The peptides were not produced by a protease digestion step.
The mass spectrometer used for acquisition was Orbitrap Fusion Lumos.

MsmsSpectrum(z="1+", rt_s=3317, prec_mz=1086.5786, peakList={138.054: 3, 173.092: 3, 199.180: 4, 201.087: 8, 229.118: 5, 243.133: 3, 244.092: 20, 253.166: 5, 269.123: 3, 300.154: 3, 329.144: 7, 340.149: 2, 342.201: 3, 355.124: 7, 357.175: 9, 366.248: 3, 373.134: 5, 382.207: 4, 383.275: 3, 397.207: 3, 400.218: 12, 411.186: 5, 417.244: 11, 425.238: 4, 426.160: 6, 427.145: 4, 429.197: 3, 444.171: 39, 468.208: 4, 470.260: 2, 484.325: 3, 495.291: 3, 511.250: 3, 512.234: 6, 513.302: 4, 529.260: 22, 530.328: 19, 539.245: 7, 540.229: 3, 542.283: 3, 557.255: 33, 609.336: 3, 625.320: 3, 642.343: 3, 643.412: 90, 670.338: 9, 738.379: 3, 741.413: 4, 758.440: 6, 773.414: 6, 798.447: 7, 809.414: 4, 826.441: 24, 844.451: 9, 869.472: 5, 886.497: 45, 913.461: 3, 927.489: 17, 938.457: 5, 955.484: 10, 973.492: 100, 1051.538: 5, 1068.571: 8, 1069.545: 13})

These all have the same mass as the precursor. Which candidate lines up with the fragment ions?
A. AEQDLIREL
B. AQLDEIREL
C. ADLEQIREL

Answer: A
Matches among the b and y ions: 12 for A, 6 for B and 8 for C.

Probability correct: 99%
Matched peaks: a2 173.092; b2 201.087; DL internal 229.118; y2-H2O 243.133; QD internal 244.092; b3 329.144; DLI internal 342.201; EQD-H2O internal 355.124; QDL internal 357.175; EQD internal 373.134; LIR internal 383.275; y3 417.244; b4-H2O 426.160; b4-NH3 427.145; b4 444.171; QDLI internal 470.260; y4-NH3 513.302; a5 529.260; y4 530.328; b5-H2O 539.245; b5-NH3 540.229; b5 557.255; a6 642.343; y5 643.412; b6 670.338; y6-NH3 741.413; y6 758.440; a7 798.447; b7-NH3 809.414; b7 826.441; y7-NH3 869.472; y7 886.497; a8 927.489; b8-NH3 938.457; b8 955.484; precursor-H2O 1068.571; precursor-NH3 1069.545